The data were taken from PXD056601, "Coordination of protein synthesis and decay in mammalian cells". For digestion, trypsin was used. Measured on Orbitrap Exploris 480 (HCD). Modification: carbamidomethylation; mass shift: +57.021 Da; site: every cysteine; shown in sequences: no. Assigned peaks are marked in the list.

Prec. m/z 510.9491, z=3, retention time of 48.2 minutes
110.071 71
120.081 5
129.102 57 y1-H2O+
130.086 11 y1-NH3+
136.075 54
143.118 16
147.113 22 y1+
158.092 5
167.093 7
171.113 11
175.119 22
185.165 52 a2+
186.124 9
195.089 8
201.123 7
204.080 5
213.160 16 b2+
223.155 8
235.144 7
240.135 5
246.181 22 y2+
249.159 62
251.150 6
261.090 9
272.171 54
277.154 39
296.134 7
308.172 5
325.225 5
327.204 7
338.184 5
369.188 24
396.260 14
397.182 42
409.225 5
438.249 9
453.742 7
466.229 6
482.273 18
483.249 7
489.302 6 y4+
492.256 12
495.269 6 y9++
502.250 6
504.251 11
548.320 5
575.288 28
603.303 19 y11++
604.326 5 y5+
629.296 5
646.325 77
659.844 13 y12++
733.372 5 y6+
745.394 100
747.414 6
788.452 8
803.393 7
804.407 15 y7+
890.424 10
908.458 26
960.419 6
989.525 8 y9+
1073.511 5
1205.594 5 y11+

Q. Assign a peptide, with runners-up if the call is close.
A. LVISEGKAEDKDVK
Conf.: near certain
Probably co-isolated: IYVAANSGAR (2+, m/z 511.27): y1+ 175.119, b2+ 277.154, y5+ 504.251, y6+ 575.288, y7+ 646.325, y8+ 745.394, y9+ 908.458